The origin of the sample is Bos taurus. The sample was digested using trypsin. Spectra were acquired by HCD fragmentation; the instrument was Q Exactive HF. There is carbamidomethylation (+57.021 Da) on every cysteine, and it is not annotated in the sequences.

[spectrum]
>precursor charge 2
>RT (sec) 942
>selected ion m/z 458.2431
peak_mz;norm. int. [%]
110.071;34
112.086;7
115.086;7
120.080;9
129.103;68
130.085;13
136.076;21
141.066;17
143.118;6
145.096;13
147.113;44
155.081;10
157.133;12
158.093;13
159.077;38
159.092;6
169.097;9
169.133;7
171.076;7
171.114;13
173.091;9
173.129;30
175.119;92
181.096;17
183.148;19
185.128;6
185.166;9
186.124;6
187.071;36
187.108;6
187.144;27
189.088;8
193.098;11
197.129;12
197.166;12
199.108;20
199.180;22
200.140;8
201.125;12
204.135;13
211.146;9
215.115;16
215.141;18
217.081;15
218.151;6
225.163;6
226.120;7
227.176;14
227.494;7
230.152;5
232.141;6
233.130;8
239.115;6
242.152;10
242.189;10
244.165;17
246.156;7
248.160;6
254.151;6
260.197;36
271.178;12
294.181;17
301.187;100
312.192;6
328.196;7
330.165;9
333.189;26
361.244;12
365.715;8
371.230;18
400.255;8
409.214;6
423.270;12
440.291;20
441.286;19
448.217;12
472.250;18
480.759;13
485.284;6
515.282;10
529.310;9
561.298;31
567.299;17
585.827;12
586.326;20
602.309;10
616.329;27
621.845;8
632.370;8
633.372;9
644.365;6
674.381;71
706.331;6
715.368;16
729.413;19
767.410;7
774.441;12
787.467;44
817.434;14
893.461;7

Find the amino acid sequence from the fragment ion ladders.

For precursor m/z 458.2431 and charge 2+: neutral mass 914.472 Da.

The y ions, taken from the C-terminus, build up from water plus a proton (19.018):
y1 147.113: +128.095 = K
y2 204.135: +57.022 = G
y3 301.187: +97.052 = P
y4 400.255: +99.068 = V
y5 515.282: +115.027 = D
y6 616.329: +101.047 = T
y7 729.413: +113.084 = L/I
The gap from the last y ion to the whole peptide (MH+) is 186.07, which corresponds to possibly W, or A + D, or E + G (order not shown)

Sequence with mass gaps: {186.07}LTDVPGK. Each L may be isoleucine.

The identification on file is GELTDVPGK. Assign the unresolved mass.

Gap 186.07 -> GE (186.064)
Its calculated mass is 914.471 Da, and the precursor gives 914.472.

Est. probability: 0.98
Peak assignments: y1-H2O (129.103), y1-NH3 (130.085), y1 (147.113), a2 (159.077), y2-H2O (186.124), b2 (187.071), y2-NH3 (187.108), y2 (204.135), y3 (301.187), y4 (400.255), y5 (515.282), y6 (616.329), y7 (729.413)